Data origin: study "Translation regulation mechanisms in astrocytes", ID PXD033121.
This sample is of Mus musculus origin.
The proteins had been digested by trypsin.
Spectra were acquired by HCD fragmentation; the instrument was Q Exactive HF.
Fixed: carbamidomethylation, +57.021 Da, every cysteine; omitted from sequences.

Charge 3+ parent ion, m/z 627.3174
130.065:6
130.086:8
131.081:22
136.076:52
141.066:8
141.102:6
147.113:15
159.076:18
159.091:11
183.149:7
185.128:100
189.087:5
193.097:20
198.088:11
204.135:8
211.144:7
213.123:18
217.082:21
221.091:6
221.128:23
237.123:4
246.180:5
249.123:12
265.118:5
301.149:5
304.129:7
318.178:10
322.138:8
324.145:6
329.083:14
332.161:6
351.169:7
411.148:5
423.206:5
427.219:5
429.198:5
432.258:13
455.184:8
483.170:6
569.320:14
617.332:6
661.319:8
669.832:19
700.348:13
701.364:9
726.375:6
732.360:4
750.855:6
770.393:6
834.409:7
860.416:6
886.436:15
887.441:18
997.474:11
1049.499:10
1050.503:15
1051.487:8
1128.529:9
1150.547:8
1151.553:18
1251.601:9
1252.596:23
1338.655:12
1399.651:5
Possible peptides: {"(+26)-SVSELPIMHQDWLNGK": 0.80}
Precursor neutral mass: 1878.930 Da
Fragment assignments:
130.065:6 [unassigned]
130.086:8 [y1-NH3]
131.081:22 [unassigned]
136.076:52 [unassigned]
141.066:8 [unassigned]
141.102:6 [unassigned]
147.113:15 [y1]
159.076:18 [unassigned]
159.091:11 [imm W]
183.149:7 [unassigned]
185.128:100 [a2]
189.087:5 [unassigned]
193.097:20 [unassigned]
198.088:11 [unassigned]
204.135:8 [y2]
211.144:7 [unassigned]
213.123:18 [b2]
217.082:21 [unassigned]
221.091:6 [unassigned]
221.128:23 [unassigned]
237.123:4 [unassigned]
246.180:5 [unassigned]
249.123:12 [unassigned]
265.118:5 [unassigned]
301.149:5 [y3-NH3]
304.129:7 [unassigned]
318.178:10 [y3]
322.138:8 [unassigned]
324.145:6 [unassigned]
329.083:14 [unassigned]
332.161:6 [unassigned]
351.169:7 [unassigned]
411.148:5 [unassigned]
423.206:5 [unassigned]
427.219:5 [int. SELP]
429.198:5 [b4]
432.258:13 [unassigned]
455.184:8 [unassigned]
483.170:6 [unassigned]
569.320:14 [unassigned]
617.332:6 [y5]
661.319:8 [y11-NH3^2]
669.832:19 [y11^2]
700.348:13 [unassigned]
701.364:9 [unassigned]
726.375:6 [y12^2]
732.360:4 [y6]
750.855:6 [unassigned]
770.393:6 [unassigned]
834.409:7 [y14^2]
860.416:6 [y7]
886.436:15 [unassigned]
887.441:18 [unassigned]
997.474:11 [y8]
1049.499:10 [unassigned]
1050.503:15 [unassigned]
1051.487:8 [unassigned]
1128.529:9 [y9]
1150.547:8 [unassigned]
1151.553:18 [unassigned]
1251.601:9 [unassigned]
1252.596:23 [unassigned]
1338.655:12 [y11]
1399.651:5 [unassigned]